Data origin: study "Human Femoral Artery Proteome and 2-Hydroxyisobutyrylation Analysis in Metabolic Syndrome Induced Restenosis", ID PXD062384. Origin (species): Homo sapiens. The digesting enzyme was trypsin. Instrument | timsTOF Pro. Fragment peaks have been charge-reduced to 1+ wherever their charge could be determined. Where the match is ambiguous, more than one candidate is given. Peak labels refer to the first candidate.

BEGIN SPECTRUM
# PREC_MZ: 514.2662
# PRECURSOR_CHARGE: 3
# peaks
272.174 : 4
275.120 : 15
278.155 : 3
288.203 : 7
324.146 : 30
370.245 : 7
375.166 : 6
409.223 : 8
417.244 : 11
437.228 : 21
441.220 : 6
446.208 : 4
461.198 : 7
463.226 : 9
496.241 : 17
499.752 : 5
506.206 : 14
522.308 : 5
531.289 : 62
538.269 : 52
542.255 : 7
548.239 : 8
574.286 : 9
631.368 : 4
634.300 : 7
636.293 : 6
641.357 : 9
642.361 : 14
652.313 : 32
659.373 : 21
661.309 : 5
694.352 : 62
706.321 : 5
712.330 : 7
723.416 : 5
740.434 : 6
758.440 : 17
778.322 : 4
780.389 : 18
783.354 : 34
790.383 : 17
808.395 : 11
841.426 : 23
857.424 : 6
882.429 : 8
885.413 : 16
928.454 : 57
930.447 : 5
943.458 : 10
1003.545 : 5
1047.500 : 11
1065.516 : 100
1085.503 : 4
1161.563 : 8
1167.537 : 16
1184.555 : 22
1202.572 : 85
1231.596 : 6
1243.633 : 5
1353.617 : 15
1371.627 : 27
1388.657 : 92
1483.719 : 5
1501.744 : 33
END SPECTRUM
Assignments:
278.155  y2 +MK
441.220  y3 +Y
538.269  y4 +P
652.313  y5 +N
783.354  y6 +M
882.429  y7 +V
370.245  b3 +KLQ
659.373  b6 +STT
758.440  b7 +V
641.357  b6-18
740.434  b7-18
Sequence: KLQSTTVMNPYMK
Probability correct: 99%
Modifications: none; Elemental formula: C67H113N17O20S2; Bond coverage: 7 of 12; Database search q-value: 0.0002; Protein match: Apolipoprotein B-100 (APOB, P04114); Location: 4541-4553; Order not shown by the fragments: K1-Q3, S4-T6, M12-K13